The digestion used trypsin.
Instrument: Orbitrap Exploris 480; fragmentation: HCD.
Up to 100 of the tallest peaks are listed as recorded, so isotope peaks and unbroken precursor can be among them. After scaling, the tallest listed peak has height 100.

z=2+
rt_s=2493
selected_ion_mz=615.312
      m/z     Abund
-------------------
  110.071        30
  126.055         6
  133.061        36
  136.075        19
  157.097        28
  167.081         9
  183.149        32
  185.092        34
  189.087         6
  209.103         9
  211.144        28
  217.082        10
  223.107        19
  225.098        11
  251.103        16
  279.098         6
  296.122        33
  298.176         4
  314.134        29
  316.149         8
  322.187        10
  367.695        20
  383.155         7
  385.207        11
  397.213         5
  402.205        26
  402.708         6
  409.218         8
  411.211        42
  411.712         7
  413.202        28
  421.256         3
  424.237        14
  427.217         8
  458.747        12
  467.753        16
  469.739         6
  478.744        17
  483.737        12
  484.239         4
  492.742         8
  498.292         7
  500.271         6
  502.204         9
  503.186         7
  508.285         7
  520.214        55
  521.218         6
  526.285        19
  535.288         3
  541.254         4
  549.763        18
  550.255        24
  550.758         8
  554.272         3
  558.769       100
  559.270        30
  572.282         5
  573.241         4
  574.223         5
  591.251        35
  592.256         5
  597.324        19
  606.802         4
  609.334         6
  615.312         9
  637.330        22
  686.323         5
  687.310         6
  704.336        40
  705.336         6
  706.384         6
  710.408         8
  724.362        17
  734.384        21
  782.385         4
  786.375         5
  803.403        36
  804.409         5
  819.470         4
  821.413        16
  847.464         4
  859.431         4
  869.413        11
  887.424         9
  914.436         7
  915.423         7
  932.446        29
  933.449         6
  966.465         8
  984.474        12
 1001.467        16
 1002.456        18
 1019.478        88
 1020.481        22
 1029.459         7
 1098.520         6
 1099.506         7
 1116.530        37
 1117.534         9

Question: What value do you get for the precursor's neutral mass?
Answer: 1228.609 Da, found by subtracting 1.00728 from the m/z and multiplying the difference by 2.

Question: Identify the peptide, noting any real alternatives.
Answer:
1) IPSEVAKEIED (90%)

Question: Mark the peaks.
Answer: 157.097 is int PS-CO; 167.081 is int PS-H2O; 183.149 is a2; 185.092 is int PS; 189.087 is int SE-CO; 211.144 is b2; 217.082 is int SE; 298.176 is b3; 316.149 is int SEV; 402.205 is y7²⁺; 402.708 is y7²⁺ 13C; 427.217 is b4; 484.239 is int PSEVA; 526.285 is b5; 549.763 is y10-H2O²⁺; 550.255 is y10-NH3²⁺; 550.758 is y10-NH3²⁺ 13C; 558.769 is y10²⁺; 559.270 is y10²⁺ 13C; 597.324 is b6; 606.802 is p-NH3²⁺; 615.312 is p²⁺; 686.323 is y6-H2O; 687.310 is y6-NH3; 704.336 is y6; 705.336 is y6 13C; 786.375 is y7-NH3; 803.403 is y7; 804.409 is y7 13C; 914.436 is y8-H2O; 915.423 is y8-NH3; 932.446 is y8; 933.449 is y8 13C; 1001.467 is y9-H2O; 1002.456 is y9-NH3; 1019.478 is y9; 1020.481 is y9 13C; 1098.520 is y10-H2O; 1099.506 is y10-NH3; 1116.530 is y10; 1117.534 is y10 13C

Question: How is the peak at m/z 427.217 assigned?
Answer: At m/z 427.217 the ion is b4, which denotes the first 4 residues (IPSE), charge 1+.